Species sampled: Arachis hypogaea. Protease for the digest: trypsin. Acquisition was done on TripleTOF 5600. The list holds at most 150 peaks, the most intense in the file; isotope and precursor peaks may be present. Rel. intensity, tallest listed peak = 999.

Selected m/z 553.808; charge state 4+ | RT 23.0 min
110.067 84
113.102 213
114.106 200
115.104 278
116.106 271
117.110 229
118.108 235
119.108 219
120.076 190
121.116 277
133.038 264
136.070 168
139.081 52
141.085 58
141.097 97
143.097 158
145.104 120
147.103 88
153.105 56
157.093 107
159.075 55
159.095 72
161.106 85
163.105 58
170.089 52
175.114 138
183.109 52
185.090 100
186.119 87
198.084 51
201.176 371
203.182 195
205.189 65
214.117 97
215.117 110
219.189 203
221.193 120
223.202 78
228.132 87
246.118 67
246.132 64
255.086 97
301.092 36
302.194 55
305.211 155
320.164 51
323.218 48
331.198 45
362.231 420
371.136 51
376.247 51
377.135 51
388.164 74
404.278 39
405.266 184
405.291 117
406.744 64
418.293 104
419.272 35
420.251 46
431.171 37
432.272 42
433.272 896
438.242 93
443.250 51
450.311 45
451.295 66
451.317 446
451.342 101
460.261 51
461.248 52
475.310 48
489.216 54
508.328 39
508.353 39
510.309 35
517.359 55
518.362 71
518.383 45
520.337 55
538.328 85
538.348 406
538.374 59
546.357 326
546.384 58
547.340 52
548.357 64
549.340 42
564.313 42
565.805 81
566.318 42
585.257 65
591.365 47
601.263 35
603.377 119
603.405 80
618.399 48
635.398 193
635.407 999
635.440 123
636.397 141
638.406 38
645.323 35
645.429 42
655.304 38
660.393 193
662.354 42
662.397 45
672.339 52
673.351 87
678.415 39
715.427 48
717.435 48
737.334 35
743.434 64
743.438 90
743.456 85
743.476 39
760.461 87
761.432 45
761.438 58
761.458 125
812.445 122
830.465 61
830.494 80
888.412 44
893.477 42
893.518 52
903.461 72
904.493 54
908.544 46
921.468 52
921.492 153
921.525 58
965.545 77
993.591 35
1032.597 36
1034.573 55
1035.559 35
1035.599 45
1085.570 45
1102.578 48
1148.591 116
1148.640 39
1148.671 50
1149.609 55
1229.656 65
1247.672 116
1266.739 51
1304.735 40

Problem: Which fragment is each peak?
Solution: 451.32 y1 +K[iTRAQ8plex], 538.35 y2 +S, 635.41 y3 +P, 965.55 y6 +GC[Carbamidomethyl]I, 362.23 b1 +[iTRAQ8plex]-G, 433.27 b2 +A, 546.36 b3 +L, 603.38 b4 +G, 660.39 b5 +G, 761.44 b6 +T, 921.47 b7 +C[Carbamidomethyl], 1034.57 b8 +L, 1148.59 b9 +N, 1247.67 b10 +V, 520.34 y2-H2O, 743.43 b6-H2O, 903.46 b7-H2O, 1229.66 b10-H2O, 518.36 a3, 893.48 a7, 228.13 int(LGG), 388.16 int(C[Carbamidomethyl]LN), 431.17 int(NVGC[Carbamidomethyl]), 305.21 tag ion, 113.10 reporter ion, 114.11 reporter ion, 115.10 reporter ion, 116.11 reporter ion, 117.11 reporter ion, 118.11 reporter ion, 119.11 reporter ion, 121.12 reporter ion

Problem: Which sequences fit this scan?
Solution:
- [iTRAQ8plex]-GALGGTC[Carbamidomethyl]LNVGC[Carbamidomethyl]IPSK[iTRAQ8plex] (very high, 99%)

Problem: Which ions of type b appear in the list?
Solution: b1, b2, b3, b4, b5, b6, b7, b8, b9 and b10.